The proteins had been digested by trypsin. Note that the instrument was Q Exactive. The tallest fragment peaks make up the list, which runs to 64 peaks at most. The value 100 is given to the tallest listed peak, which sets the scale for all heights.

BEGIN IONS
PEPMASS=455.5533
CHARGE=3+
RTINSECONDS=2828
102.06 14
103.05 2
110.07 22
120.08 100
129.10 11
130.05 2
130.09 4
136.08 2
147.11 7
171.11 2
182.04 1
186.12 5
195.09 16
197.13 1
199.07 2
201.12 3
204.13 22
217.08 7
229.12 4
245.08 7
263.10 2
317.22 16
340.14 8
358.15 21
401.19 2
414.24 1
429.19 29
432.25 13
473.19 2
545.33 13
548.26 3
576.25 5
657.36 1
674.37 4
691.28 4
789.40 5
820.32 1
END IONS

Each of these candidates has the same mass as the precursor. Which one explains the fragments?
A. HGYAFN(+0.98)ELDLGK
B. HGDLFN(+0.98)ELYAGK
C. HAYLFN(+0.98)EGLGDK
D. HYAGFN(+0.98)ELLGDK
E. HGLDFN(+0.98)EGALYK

Best fit: A

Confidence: 0.99
Peak assignments:
102.06: imm(E)
110.07: imm(H)
120.08: imm(F)
129.10: y1-H2O
130.09: y1-NH3
136.08: imm(Y)
147.11: y1
171.11: internal-LG
186.12: y2-H2O
195.09: b2
201.12: internal-LD-CO
204.13: y2
217.08: internal-N(+0.98)E-CO
229.12: internal-LD
245.08: internal-N(+0.98)E
263.10: internal-FN(+0.98)
317.22: y3
340.14: b3-H2O
358.15: b3
401.19: a4
414.24: y4-H2O
429.19: b4
432.25: y4
473.19: internal-N(+0.98)ELD
545.33: y5
548.26: a5
576.25: b5
674.37: y6
691.28: b6
789.40: y7
820.32: b7